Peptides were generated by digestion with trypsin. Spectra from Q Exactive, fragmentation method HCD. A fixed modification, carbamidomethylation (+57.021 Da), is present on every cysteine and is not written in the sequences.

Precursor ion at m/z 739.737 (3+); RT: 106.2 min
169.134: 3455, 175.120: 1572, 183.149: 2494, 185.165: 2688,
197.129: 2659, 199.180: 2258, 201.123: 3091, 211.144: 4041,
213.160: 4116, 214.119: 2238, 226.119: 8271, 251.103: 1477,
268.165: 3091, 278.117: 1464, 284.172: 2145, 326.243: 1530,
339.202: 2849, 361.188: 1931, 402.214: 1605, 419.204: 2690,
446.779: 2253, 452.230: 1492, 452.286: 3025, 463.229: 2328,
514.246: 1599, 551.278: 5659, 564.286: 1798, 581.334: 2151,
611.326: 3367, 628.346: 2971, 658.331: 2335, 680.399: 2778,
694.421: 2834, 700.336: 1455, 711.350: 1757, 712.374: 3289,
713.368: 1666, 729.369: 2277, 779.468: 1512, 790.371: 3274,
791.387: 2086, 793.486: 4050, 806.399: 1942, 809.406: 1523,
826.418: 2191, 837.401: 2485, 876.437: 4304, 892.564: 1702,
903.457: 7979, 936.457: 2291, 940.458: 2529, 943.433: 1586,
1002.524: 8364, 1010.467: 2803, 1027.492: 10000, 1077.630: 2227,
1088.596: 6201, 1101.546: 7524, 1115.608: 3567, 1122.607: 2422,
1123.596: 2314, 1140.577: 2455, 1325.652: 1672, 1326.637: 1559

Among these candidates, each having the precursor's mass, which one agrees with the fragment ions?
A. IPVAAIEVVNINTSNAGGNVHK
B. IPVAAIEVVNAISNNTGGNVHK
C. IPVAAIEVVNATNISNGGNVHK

Option B: IPVAAIEVVNAISNNTGGNVHK. Tally of matched b and y ions: 8 for A, 14 for B and 10 for C.

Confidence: confident
Assigned peaks:
- a2, 183.149
- b2, 211.144
- internal PVA, 268.165
- y2, 284.172
- internal PVAA, 339.202
- b5, 452.286
- y10 2+, 514.246
- y6, 611.326
- b7, 694.421
- y7, 712.374
- b8, 793.486
- y8, 826.418
- y9, 940.458
- y10-NH3, 1010.467
- y10, 1027.492
- b11, 1077.630
- y11, 1140.577
- y13, 1325.652